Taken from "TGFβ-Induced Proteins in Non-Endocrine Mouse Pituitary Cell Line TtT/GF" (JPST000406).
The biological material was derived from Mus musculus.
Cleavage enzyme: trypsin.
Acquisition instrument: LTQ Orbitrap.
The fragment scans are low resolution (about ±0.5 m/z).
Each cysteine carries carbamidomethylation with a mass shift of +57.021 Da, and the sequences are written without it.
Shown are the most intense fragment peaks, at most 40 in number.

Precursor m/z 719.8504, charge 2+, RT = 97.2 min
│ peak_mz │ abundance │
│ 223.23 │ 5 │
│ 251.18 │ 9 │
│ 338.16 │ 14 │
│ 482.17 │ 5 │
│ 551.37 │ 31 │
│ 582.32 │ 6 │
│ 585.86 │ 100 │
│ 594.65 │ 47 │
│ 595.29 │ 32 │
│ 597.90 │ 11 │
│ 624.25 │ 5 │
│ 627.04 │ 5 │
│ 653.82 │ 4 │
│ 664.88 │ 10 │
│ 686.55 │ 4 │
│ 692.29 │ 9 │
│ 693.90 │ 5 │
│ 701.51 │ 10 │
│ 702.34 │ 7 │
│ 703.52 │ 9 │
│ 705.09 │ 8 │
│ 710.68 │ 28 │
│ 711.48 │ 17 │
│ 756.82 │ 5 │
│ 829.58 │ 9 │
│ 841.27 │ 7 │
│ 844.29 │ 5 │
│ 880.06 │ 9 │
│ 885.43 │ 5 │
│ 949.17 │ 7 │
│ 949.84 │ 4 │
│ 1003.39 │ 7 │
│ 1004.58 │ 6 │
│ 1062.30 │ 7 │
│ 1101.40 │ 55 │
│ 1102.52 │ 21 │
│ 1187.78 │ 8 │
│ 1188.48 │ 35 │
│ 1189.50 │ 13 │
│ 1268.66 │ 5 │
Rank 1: SYSPYDMLESIK[+6.0201] (0.95)
Calculated monoisotopic mass: 1437.6793 Da | Bond coverage: 5 of 11 | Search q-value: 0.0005 | From protein: Annexin A2 (Anxa2, P07356) | Measured neutral mass: 1437.686 Da
Fragment matches:
251.18	b2
338.16	b3
482.17	y4
551.37	y9++
585.86	y10-H2O++
594.65	y10++
595.29	y5
597.90	b5
710.68	parent-H2O++
841.27	y7
844.29	b7
1101.40	y9
1102.52	y9 iso1
1188.48	y10
1189.50	y10 iso1